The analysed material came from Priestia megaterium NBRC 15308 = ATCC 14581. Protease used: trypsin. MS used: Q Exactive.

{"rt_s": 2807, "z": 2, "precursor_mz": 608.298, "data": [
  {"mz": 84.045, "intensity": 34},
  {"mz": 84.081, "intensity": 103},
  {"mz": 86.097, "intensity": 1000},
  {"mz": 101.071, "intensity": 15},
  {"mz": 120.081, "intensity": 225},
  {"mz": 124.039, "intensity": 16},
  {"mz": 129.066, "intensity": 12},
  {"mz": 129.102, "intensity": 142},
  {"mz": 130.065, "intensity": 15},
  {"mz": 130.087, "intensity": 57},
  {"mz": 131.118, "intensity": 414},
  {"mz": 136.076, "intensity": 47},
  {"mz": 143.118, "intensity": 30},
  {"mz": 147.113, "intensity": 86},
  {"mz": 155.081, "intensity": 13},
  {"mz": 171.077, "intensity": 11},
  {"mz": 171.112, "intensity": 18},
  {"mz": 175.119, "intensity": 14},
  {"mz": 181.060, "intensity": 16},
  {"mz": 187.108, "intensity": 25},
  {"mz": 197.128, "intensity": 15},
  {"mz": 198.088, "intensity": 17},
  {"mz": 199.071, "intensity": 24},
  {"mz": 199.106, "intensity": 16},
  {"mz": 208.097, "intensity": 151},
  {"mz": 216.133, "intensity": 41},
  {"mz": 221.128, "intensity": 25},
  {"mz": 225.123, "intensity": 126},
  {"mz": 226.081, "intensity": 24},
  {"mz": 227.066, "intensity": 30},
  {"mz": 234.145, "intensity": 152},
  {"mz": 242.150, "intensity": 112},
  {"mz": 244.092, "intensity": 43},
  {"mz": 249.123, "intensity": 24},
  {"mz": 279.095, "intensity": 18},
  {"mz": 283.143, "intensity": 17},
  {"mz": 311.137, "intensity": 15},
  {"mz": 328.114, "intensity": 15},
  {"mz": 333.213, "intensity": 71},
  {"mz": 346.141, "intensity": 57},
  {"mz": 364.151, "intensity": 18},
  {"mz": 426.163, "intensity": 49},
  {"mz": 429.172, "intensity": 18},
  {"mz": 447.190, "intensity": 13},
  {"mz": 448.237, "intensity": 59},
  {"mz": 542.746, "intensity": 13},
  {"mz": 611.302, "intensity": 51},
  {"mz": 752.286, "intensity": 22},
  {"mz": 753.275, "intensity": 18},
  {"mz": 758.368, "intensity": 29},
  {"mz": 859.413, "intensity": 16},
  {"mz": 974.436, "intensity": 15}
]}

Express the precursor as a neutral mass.
The neutral mass is 1214.581 Da, from (m/z − 1.00728) × 2.

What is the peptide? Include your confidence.
LQDTFYDVSK (99%)

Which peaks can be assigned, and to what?
Q-17 immonium (84.045) | K-17 immonium (84.081) | L/I immonium (86.097) | Q immonium (101.071) | F immonium (120.081) | y1-18 (129.102) | y1-17 (130.087) | Y immonium (136.076) | y1 (147.113) | VS internal (187.108) | y2-18 (216.133) | TF-28 internal (221.128) | b2-17 (225.123) | y2 (234.145) | b2 (242.150) | QD internal (244.092) | TF internal (249.123) | YD internal (279.095) | FY-28 internal (283.143) | FY internal (311.137) | y3 (333.213) | DTF-18 internal (346.141) | DTF internal (364.151) | FYD internal (426.163) | y4 (448.237) | y9-18(2+) (542.746) | y5 (611.302) | y6 (758.368) | y7 (859.413) | y8 (974.436)

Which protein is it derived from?
Peptidase M20 domain-containing protein 2 (BG04_2626, A0A0B6AKJ9), residues 12 to 21.